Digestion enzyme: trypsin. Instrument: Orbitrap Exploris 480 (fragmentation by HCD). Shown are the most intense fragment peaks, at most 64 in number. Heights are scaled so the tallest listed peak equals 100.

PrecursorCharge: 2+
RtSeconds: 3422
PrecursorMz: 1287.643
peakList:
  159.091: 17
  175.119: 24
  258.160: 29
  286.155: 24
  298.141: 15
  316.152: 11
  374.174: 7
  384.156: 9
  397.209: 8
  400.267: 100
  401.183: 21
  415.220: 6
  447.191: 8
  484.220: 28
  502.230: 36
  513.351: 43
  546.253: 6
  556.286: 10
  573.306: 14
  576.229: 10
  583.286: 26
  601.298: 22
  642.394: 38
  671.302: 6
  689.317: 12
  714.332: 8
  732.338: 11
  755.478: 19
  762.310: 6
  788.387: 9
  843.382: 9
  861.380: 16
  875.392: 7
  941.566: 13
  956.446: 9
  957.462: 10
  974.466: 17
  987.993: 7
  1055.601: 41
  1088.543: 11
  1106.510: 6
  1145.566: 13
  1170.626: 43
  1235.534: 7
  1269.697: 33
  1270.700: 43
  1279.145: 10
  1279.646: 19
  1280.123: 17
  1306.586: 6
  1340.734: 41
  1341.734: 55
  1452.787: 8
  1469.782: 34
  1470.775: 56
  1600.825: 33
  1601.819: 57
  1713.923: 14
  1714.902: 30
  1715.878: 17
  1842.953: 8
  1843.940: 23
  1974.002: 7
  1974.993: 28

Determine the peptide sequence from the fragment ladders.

Neutral precursor mass: 2573.271 Da, from m/z 1287.643 at charge 2+.

y series (read from the C-terminus; start 19.018, water plus a proton):
y1 175.119: +156.101 = R
y3 400.267: +225.148 = possibly K + P (order not shown)
y4 513.351: +113.084 = L/I
y5 642.394: +129.043 = E
y6 755.478: +113.084 = L/I
y7 941.566: +186.088 = W
y8 1055.601: +114.035 = N
y9 1170.626: +115.025 = D
y10 1269.697: +99.071 = V
y11 1340.734: +71.037 = A
y12 1469.782: +129.048 = E
y13 1600.825: +131.043 = M
y15 1842.953: +242.128 = possibly E + L/I, or K + N (order not shown)
Taking the last y ion from MH+ leaves 731.33 = an unread stretch

b ladder (N-terminus first), start = proton (1.007):
b2 286.155: +285.148 = possibly E + R, or V + W (order not shown)
b3 401.183: +115.028 = D
b4 502.230: +101.047 = T
b5 601.298: +99.068 = V
b6 732.338: +131.040 = M
b7 861.380: +129.042 = E
b8 974.466: +113.086 = L/I

Sequence with mass gaps: [gap 285.148]DTVMELMEAVDNWLEL[gap 225.148]R. Read L as L or I.

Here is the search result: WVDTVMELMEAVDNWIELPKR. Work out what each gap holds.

285.148 Da is WV, whose residues add up to 285.148.
225.148 Da is PK, whose residues add up to 225.148.
Its calculated mass is 2573.266 Da, and the precursor gives 2573.271.

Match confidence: near certain
Assignments: [(159.091, "immonium W"), (175.119, "y1"), (258.160, "a2"), (286.155, "b2"), (298.141, "int. VDT-H2O"), (316.152, "int. VDT"), (374.174, "int. MEL"), (400.267, "y3"), (401.183, "b3"), (415.220, "int. VDTV"), (447.191, "int. DTVM"), (484.220, "b4-H2O"), (502.230, "b4"), (513.351, "y4"), (573.306, "a5"), (583.286, "b5-H2O"), (601.298, "b5"), (642.394, "y5"), (714.332, "b6-H2O"), (732.338, "b6"), (755.478, "y6"), (861.380, "b7"), (941.566, "y7"), (974.466, "b8"), (1055.601, "y8"), (1170.626, "y9"), (1269.697, "y10"), (1270.700, "y10 isotope"), (1340.734, "y11"), (1341.734, "y11 isotope"), (1469.782, "y12"), (1470.775, "y12 isotope"), (1600.825, "y13"), (1601.819, "y13 isotope"), (1842.953, "y15")]